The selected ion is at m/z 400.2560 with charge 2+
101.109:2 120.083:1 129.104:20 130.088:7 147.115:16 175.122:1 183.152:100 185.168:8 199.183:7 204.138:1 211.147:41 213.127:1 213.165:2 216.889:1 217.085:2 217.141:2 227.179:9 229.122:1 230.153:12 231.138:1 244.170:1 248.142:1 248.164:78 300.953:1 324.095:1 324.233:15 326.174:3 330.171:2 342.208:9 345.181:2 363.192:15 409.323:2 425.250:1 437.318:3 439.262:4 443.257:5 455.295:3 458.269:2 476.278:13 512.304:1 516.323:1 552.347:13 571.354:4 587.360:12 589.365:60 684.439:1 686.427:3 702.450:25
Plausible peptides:
1) PILLDTK (prob. 99%)
Molecular formula: C37H66N8O11
Intensity explained: 91%
Precursor neutral mass: 798.497 Da
Stretches of unproven order: none
Ions assigned:
mz,ion
183.15,a2
248.16,y2
589.37,y5
211.15,b2
702.45,y6
129.10,y1-H2O
147.12,y1
324.23,b3
363.19,y3
476.28,y4
552.35,b5
230.15,y2-H2O
342.21,int. LLD
227.18,int. IL
130.09,y1-NH3
199.18,int. IL-CO
443.26,int. LLDT
571.35,y5-H2O
455.30,int. ILLD
437.32,b4
345.18,y3-H2O
217.09,int. DT
409.32,a4
458.27,y4-H2O
330.17,int. LDT
101.11,imm(K)
231.14,y2-NH3
684.44,y6-H2O
229.12,int. LD

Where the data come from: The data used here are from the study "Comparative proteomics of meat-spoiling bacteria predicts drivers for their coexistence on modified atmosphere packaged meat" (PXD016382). Experimental condition: material: bacterial cells; medium: meat simulation medium; time: exponential growth phase. The sample was digested using trypsin. Mass spectrometer: Q Exactive HF-X. Fragmentation method: HCD.